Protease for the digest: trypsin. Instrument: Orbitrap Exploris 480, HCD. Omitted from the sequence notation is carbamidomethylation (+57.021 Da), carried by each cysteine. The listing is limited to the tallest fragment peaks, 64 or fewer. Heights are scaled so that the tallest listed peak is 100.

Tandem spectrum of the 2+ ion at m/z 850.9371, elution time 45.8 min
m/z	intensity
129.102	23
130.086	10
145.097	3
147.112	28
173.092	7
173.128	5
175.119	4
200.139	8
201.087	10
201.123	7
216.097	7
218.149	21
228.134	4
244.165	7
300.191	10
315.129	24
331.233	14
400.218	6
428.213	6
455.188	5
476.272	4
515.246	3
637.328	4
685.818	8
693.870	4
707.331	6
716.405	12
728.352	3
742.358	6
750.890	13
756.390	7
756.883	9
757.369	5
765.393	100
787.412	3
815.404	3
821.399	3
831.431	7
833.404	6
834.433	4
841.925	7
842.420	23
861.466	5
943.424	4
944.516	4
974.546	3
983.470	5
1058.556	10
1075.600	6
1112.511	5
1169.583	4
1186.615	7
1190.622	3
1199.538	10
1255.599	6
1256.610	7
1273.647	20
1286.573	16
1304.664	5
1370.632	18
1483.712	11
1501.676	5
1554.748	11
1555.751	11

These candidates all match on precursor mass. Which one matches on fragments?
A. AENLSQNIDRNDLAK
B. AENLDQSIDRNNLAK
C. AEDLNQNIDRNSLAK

Candidate A. Matched b and y ions stand at 23 for A, 17 for B and 11 for C.

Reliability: very likely
Ions assigned: y1-H2O (129.102) | y1-NH3 (130.086) | y1 (147.112) | a2 (173.092) | y2-H2O (200.139) | b2 (201.087) | y2-NH3 (201.123) | int SQ (216.097) | y2 (218.149) | int NL (228.134) | b3 (315.129) | y3 (331.233) | a4 (400.218) | b4 (428.213) | b5 (515.246) | y11++ (637.328) | b12++ (685.818) | y12++ (693.870) | y6 (716.405) | b13++ (742.358) | y13++ (750.890) | y14++ (815.404) | y7 (831.431) | precursor-H2O++ (841.925) | precursor-NH3++ (842.420) | y8 (944.516) | y9 (1058.556) | y10-NH3 (1169.583) | y10 (1186.615) | b11 (1255.599) | y11-NH3 (1256.610) | y11 (1273.647) | b12 (1370.632) | b13 (1483.712) | b14 (1554.748) | b14 iso1 (1555.751)
Probably mixed in: VTSQSSEDTYQSLEK/2 at m/z 851.39, with y4 (476.272) | y8 (983.470) | y9 (1112.511) | y10 (1199.538) | y11 (1286.573)